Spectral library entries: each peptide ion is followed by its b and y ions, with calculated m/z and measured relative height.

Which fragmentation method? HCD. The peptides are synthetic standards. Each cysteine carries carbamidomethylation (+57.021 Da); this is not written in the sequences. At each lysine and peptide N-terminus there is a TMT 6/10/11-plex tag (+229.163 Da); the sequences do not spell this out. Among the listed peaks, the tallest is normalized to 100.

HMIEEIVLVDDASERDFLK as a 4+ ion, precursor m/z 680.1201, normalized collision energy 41
249.64	6	b2(2+)
306.18	13	b3(2+)
367.23	57	b1
370.70	35	b4(2+)
376.28	77	y1
435.22	100	b5(2+)
454.28	12	y5(2+)
489.36	16	y2
491.77	15	b6(2+)
498.27	76	b2
562.32	6	y7(2+)
597.84	59	y8(2+)
611.35	35	b3
636.43	18	y3
655.35	44	y9(2+)
712.86	34	y10(2+)
740.40	36	b4
751.46	10	y4
762.40	38	b11(2+)
818.94	45	y12(2+)
868.48	20	y13(2+)
869.44	94	b5
982.52	28	b6
1081.59	7	b7

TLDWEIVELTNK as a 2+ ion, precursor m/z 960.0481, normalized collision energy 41
331.22	37	b1
376.28	26	y1
444.30	15	b2
490.32	19	y2
559.33	100	b3
591.37	19	y3
704.45	13	y4
745.41	17	b4
833.49	9	y5
874.45	45	b5
932.56	6	y6
987.53	16	b6
1045.65	3	y7
1086.60	7	b7
1174.69	2	y8
1215.65	5	b8

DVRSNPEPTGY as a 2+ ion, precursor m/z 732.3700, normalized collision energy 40
182.08	40	y1
239.10	22	y2
340.15	24	y3
345.20	71	b1
401.22	38	b5(2+)
437.20	69	y4
444.27	20	b2
449.75	32	b6(2+)
514.27	100	b7(2+)
562.80	32	b8(2+)
566.25	2	y5
600.37	8	b3
613.32	13	b9(2+)
641.83	9	b10(2+)
663.30	8	y6
687.40	6	b4
801.44	15	b5
898.49	2	b6
1020.47	2	y9
1027.54	21	b7
1119.54	36	y10

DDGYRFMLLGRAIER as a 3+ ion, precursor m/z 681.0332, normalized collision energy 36
175.12	100	y1
304.16	4	y2
345.20	22	b1
351.21	2	y6(2+)
407.75	1	y7(2+)
417.25	3	y3
418.71	16	b5(2+)
460.22	38	b2
464.29	2	y8(2+)
488.28	11	y4
492.24	2	b6(2+)
517.25	7	b3
557.76	4	b7(2+)
603.34	8	y10(2+)
614.31	6	b8(2+)
644.38	2	y5
670.85	5	b9(2+)
699.36	4	b10(2+)
701.41	3	y6
777.41	5	b11(2+)
791.44	18	y13(2+)
812.93	2	b12(2+)
848.95	7	y14(2+)
869.47	4	b13(2+)
933.99	26	b14(2+)
1205.68	5	y10

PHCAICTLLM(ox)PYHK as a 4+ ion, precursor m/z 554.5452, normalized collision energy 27
232.64	4	b2(2+)
257.17	5	y2(2+)
312.66	40	b3(2+)
348.18	100	b4(2+)
376.28	11	y1
387.23	18	y4(2+)
404.72	34	b5(2+)
460.75	12	y5(2+)
464.28	18	b2
469.92	11	y9(3+)
484.74	17	b6(2+)
507.61	3	y10(3+)
513.33	17	y2
517.29	22	y6(2+)
535.26	10	b7(2+)
573.83	20	y7(2+)
584.63	5	y12(3+)
591.80	9	b8(2+)
624.35	39	y8(2+)
648.34	8	b9(2+)
676.40	2	y3
695.35	21	b4
704.37	64	y9(2+)
721.86	5	b10(2+)
760.91	16	y10(2+)
773.45	22	y4
796.43	5	y11(2+)
808.43	9	b5
876.45	1	y12(2+)
920.49	2	y5

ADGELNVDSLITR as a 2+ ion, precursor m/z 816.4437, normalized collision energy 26
175.12	18	y1
276.17	4	y2
301.21	17	b1
389.25	2	y3
416.23	71	b2
473.26	3	b3
589.37	100	y5
602.30	16	b4
704.39	3	y6
715.38	9	b5
803.46	3	y7
829.43	8	b6
917.51	7	y8
928.49	8	b7
1030.59	12	y9
1043.52	77	b8
1159.63	3	y10
1216.65	61	y11
1243.64	10	b10
1331.68	16	y12
1356.72	6	b11
1457.77	7	b12

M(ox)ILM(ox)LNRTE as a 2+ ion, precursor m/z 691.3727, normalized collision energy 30
148.06	23	y1
249.11	41	y2
377.21	83	b1
405.21	18	y3
490.29	61	b2
519.25	26	y4
567.32	47	b7(2+)
603.37	35	b3
617.85	100	b8(2+)
632.34	43	y5
750.41	24	b4
779.37	21	y6
863.49	19	b5
892.46	37	y7
1005.54	28	y8

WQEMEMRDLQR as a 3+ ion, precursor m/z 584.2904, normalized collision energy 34
175.12	39	y1
303.18	4	y2
344.20	2	y5(2+)
409.72	100	y6(2+)
416.26	40	y3
474.24	2	y7(2+)
531.29	15	y4
539.76	34	y8(2+)
544.31	19	b2
604.28	2	y9(2+)
610.79	6	b7(2+)
668.30	52	b8(2+)
673.35	42	b3
724.85	9	b9(2+)
788.88	26	b10(2+)
804.39	10	b4
818.43	2	y6
933.43	23	b5

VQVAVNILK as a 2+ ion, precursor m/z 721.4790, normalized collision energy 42
329.24	76	b1
376.28	79	y1
457.30	100	b2
489.36	46	y2
556.37	49	b3
557.36	8	y8(2+)
602.44	18	y3
627.40	55	b4
716.49	25	y4
726.47	26	b5
815.56	12	y5
840.51	36	b6
886.59	16	y6
953.60	12	b7
985.66	6	y7
1066.68	5	b8
1113.72	6	y8

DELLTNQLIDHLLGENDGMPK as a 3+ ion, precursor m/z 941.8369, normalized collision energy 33
345.20	10	b1
376.28	13	y1
473.33	100	y2
474.24	9	b2
587.32	15	b3
661.39	62	y4
700.41	25	b4
720.38	17	y11(2+)
761.41	82	b11(2+)
776.42	7	y5
777.89	8	y12(2+)
801.46	13	b5
817.95	67	b12(2+)
874.49	44	b13(2+)
890.46	27	y6
903.00	13	b14(2+)
915.50	13	b6
967.53	8	b15(2+)
1019.50	13	y7
1043.56	14	b7
1076.52	51	y8
1082.06	12	b17(2+)
1156.64	17	b8
1176.09	13	b19(2+)
1189.61	36	y9
1269.73	14	b9
1302.69	11	y10
1384.75	26	b10

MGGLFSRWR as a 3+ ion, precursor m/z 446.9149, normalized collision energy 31
159.09	3	imm. W
175.12	34	y1
302.67	3	y4(2+)
361.20	22	y2
376.20	4	y5(2+)
418.23	9	b2
461.26	3	y7(2+)
475.25	98	b3
489.77	50	b7(2+)
582.81	18	b8(2+)
588.34	100	b4
604.33	6	y4
735.41	25	b5
751.40	4	y5
822.44	6	b6
978.54	6	b7

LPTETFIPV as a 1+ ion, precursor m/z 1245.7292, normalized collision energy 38
215.14	9	y2
343.25	100	b1
440.31	5	b2
541.35	9	b3
670.40	40	b4
771.45	59	b5
918.51	38	b6
1031.60	6	b7

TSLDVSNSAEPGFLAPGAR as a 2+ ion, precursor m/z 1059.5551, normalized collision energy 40
175.12	36	y1
246.16	3	y2
331.22	31	b1
400.23	37	y4
418.25	28	b2
471.27	11	y5
531.33	10	b3
584.35	6	y6
646.36	100	b4
731.42	4	y7
745.43	20	b5
832.46	11	b6
885.49	69	y9
946.50	9	b7
1014.54	5	y10
1033.54	13	b8
1085.57	8	y11
1104.57	7	b9
1172.61	8	y12
1233.62	19	b10
1286.65	5	y13
1373.68	16	y14
1472.75	24	y15
1787.89	4	y18
1943.99	4	b18